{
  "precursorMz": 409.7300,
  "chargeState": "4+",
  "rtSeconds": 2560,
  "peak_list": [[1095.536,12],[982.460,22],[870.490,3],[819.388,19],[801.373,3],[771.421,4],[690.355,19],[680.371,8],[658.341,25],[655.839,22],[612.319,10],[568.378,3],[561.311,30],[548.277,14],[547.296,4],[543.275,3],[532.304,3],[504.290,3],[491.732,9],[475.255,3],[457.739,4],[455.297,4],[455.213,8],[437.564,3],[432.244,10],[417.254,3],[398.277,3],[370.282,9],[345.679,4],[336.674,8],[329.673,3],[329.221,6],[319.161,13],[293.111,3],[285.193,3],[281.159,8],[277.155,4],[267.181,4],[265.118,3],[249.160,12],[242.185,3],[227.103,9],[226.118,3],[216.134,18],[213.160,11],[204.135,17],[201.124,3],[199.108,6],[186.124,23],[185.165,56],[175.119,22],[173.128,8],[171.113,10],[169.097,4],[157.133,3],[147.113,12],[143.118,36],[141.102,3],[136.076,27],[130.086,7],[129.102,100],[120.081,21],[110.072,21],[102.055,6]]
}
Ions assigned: y1 at 175.119, y3 at 417.254, y4 at 504.290, y5 at 561.311, y5++ at 281.159, y6 at 690.355, y6++ at 345.679, y7 at 819.388, y8 at 982.460, y8++ at 491.732, y9 at 1095.536, y9++ at 548.277, y10++ at 612.319, y11++ at 655.839, y11+++ at 437.564, y12+++ at 475.255, b2 at 213.160, y6-H2O++ at 336.674, y7-H2O at 801.373, b12-H2O++ at 658.341, a2 at 185.165, internal LS-CO at 173.128, internal LS at 201.124, internal SK at 216.134, internal KL at 242.185, internal LY-CO at 249.160, internal YE-CO at 265.118, internal LY at 277.155, internal YE at 293.111, internal LSK at 329.221, Imm-E at 102.055, Imm-Y at 136.076
Peptide matches:
1. LVLSKLYEEGSNKR, 0.90
Elemental formula: C72H122N20O23; Precursor error: -5.0 ppm; Backbone bonds with an ion: 11 of 13; From protein: Proteasome subunit alpha type-3 (PSMA3, P25788); Organism: Homo sapiens; Residues the ladder does not order: L1-V2, N12-K13

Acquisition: Taxon: Homo sapiens. Sample details: material: peripheral blood mononuclear cells; treatment: inflammatory stimulation plus dexamethasone; extract: cytoplasmic proteins. The proteins underwent trypsin digestion. Method used for fragmentation: HCD.